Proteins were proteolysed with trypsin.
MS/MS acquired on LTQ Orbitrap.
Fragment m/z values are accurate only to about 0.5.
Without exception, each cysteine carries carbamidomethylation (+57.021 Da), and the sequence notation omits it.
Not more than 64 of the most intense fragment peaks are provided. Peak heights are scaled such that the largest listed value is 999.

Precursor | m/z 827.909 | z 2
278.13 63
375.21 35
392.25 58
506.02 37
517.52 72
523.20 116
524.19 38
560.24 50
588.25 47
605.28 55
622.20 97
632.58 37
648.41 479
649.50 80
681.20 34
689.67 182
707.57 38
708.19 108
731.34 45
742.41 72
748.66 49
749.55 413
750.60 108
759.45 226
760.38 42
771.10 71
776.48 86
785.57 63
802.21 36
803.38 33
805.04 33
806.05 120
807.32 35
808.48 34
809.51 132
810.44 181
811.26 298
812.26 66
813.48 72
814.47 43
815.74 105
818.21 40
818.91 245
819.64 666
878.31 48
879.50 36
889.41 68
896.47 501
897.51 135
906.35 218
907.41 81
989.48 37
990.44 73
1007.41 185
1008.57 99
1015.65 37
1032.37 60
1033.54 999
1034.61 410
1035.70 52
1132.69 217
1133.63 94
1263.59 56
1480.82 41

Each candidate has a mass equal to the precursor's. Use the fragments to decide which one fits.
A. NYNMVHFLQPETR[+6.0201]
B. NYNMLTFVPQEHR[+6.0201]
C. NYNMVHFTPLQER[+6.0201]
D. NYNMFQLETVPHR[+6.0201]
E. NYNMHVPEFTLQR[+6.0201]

The answer is C, NYNMVHFTPLQER[+6.0201].

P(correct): 0.99
Annotation:
y5 648.41
y6 749.55
y7 896.47
y8 1033.54
y8^2+ 517.52
y9 1132.69
y10 1263.59
y10^2+ 632.58
y11^2+ 689.67
y12^2+ 771.10
b2 278.13
b3 392.25
b4 523.20
b5 622.20
b6 759.45
b7 906.35
b8 1007.41
y8-18 1015.65
b4-17 506.02
b5-17 605.28
b6-17 742.41
b7-17 889.41
b8-18 989.48
b8-17 990.44
parent-18^2+ 818.91
b4 iso1 524.19
y5 iso1 649.50
y6 iso1 750.60
b6 iso1 760.38
y7 iso1 897.51
b7 iso1 907.41
b8 iso1 1008.57
y8 iso1 1034.61
y9 iso1 1133.63